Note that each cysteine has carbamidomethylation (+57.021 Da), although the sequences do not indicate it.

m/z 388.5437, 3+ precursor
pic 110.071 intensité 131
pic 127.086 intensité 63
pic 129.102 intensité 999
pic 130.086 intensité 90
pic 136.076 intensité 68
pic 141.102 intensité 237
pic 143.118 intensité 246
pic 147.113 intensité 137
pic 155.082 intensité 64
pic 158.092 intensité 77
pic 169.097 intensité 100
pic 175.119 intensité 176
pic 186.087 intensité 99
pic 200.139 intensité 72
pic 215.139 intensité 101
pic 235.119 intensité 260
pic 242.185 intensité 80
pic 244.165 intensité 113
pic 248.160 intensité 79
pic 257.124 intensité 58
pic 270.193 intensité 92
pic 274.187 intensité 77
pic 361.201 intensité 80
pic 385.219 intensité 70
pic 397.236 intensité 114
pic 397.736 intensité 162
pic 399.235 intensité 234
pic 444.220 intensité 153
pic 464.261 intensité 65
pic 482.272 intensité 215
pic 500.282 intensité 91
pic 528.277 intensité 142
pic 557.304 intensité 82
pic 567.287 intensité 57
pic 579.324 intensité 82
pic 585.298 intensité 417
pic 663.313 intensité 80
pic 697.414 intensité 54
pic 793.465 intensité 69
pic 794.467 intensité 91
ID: RLEEGPPHTK [99%]
Intensity explained: 54%
Bond coverage: 8 of 9
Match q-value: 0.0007
Measured neutral mass: 1162.609 Da
Peptide ends: one end was not made by the enzyme
Residues the ladder does not order: R1-L2
Peak assignments:
129.102 → y1-H2O
585.298 → b5
399.235 → b3
482.272 → y4
528.277 → b4
147.113 → y1
110.071 → immonium H
270.193 → b2
500.282 → a4
130.086 → y1-NH3
579.324 → y5
557.304 → a5
248.160 → y2
385.219 → y3
464.261 → y4-H2O
127.086 → b2-NH3++
567.287 → b5-H2O

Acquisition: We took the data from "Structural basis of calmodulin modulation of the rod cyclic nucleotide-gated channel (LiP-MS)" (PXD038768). Sample origin: Bos taurus. Conditions of this sample: material: rod outer segment membranes. Digestion: trypsin. Measured on Orbitrap Exploris 480 (HCD).